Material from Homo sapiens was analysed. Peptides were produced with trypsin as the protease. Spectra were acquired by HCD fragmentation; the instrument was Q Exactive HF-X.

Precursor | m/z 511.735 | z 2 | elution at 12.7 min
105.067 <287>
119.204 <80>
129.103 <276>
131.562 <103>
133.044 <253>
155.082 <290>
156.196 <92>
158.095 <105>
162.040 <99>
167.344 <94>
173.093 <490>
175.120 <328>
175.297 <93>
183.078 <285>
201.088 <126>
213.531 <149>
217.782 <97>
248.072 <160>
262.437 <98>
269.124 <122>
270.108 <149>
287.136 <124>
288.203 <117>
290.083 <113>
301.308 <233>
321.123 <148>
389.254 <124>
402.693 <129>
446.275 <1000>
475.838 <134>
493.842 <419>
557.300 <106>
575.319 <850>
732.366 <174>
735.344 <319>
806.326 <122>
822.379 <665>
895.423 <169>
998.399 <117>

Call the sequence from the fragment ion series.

The neutral mass of the precursor (m/z 511.735, 2+) is 1021.455 Da.

y ladder, starting at 19.018 for water plus a proton, read from the C-terminus:
y1 175.120: +156.102 = R
y2 288.203: +113.083 = L/I
y3 389.254: +101.051 = T
y4 446.275: +57.021 = G
y5 575.319: +129.044 = E
y6 735.344: +160.025 = C(+57.02)
y7 822.379: +87.035 = S
Last y -> MH+ (whole peptide): 200.08 = a gap that may be A + E (this step gives no order)

The steps fix [gap 200.08]SC[Carbamidomethyl]EGTLR, where a mass stands for residues that they leave open. L = Leu or Ile.

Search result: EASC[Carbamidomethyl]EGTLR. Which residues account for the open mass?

The gap of 200.08 is EA, calculated 200.080.
Peptide mass: 1021.450 Da (calculated).

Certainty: 99%
Ion assignments: 175.120 [y1] | 288.203 [y2] | 389.254 [y3] | 446.275 [y4] | 575.319 [y5] | 735.344 [y6] | 822.379 [y7] | 201.088 [b2] | 158.095 [y1-NH3] | 557.300 [y5-H2O] | 402.693 [y7-H2O++] | 183.078 [b2-H2O] | 270.108 [b3-H2O] | 173.093 [a2] | 248.072 [int. SC[Carbamidomethyl]] | 290.083 [int. C[Carbamidomethyl]E] | 133.044 [imm(C(cam))]